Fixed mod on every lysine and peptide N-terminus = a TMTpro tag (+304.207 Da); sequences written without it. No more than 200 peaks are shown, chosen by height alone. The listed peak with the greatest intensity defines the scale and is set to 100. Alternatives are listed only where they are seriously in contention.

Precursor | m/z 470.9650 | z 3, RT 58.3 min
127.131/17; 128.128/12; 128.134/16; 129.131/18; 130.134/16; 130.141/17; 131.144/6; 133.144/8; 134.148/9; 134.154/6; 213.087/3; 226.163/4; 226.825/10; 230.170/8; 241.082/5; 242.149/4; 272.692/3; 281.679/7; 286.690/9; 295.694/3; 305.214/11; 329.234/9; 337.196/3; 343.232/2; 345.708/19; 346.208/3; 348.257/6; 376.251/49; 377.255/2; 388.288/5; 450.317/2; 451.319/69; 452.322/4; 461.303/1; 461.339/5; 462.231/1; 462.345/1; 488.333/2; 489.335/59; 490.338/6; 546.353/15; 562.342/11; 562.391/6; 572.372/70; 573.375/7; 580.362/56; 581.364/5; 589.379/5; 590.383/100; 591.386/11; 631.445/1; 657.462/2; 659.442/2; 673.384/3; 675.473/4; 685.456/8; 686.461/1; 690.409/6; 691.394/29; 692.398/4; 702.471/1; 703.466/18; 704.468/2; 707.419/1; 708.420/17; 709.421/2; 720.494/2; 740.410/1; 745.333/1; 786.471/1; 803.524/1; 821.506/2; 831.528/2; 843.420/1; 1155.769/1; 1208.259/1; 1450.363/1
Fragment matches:
  127.131 reporter ion
  128.128 reporter ion
  128.134 reporter ion
  129.131 reporter ion
  130.134 reporter ion
  130.141 reporter ion
  131.144 reporter ion
  133.144 reporter ion
  134.148 reporter ion
  134.154 reporter ion
  226.163 y1++
  242.149 internal LQ
  281.679 y2-H2O++
  305.214 cleaved tag
  345.708 y3-H2O++
  346.208 y3-H2O++ isotope
  348.257 a1
  376.251 b1
  377.255 b1 isotope
  451.319 y1
  452.322 y1 isotope
  461.339 a2
  462.345 a2 isotope
  489.335 b2
  490.338 b2 isotope
  562.391 a3
  572.372 b3-H2O
  573.375 b3-H2O isotope
  580.362 y2
  581.364 y2 isotope
  590.383 b3
  591.386 b3 isotope
  675.473 a4
  685.456 b4-H2O
  686.461 b4-H2O isotope
  690.409 y3-H2O
  691.394 y3-NH3
  692.398 y3-NH3 isotope
  703.466 b4
  704.468 b4 isotope
  708.420 y3
  709.421 y3 isotope
  821.506 y4
  831.528 b5
Candidate sequences:
1. ALTLQEK, secure, 99%
Elemental formula: C51[13C]14H113N11[15N]4O18 | Monoisotopic mass: 1409.8739 Da | Cleavages seen: 6 of 6 | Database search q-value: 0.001

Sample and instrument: Protein digestion was performed with trypsin. The peptides were measured on Orbitrap Fusion Lumos.